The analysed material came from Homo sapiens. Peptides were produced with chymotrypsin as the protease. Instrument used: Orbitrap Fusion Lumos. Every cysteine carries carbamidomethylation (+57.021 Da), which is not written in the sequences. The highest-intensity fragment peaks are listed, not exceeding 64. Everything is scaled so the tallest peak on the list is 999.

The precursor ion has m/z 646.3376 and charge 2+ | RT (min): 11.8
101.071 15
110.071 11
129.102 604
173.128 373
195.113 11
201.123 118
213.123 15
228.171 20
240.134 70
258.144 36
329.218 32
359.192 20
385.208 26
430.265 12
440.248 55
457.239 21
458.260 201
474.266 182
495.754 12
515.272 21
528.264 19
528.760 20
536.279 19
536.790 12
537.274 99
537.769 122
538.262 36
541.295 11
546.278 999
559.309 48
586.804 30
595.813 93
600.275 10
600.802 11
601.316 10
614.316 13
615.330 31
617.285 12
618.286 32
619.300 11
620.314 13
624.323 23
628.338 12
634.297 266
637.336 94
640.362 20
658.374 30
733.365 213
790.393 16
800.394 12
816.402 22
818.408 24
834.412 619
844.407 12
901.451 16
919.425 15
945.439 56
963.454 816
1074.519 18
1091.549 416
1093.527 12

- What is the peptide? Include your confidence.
  * TVKETVCPRTT 99%

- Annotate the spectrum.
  {"474.266": "y4", "634.297": "y5", "733.365": "y6", "834.412": "y7", "963.454": "y8", "1091.549": "y9", "546.278": "y9 2+", "595.813": "y10 2+", "201.123": "b2", "329.218": "b3", "458.260": "b4", "559.309": "b5", "658.374": "b6", "818.408": "b7", "536.279": "b9 2+", "586.804": "b10 2+", "457.239": "y4-NH3", "816.402": "y7-H2O", "945.439": "y8-H2O", "1074.519": "y9-NH3", "537.274": "y9-H2O 2+", "537.769": "y9-NH3 2+", "440.248": "b4-H2O", "541.295": "b5-H2O", "640.362": "b6-H2O", "800.394": "b7-H2O", "173.128": "a2", "430.265": "a4", "637.336": "p-H2O 2+", "228.171": "internal-VK", "240.134": "internal-KE-H2O", "258.144": "internal-KE", "359.192": "internal-KET"}

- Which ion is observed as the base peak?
  The signal at m/z 546.278 is annotated y9 2+: the last 9 residues (KETVCPRTT), charge 2+.

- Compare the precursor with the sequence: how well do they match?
  The deviation from the calculated m/z of 646.3374 is +0.4 ppm.

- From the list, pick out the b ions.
  b2, b3, b4, b5, b6, b7, b9 and b10.

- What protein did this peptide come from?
  Cathelicidin antimicrobial peptide (CAMP, P49913), residues 80 to 90.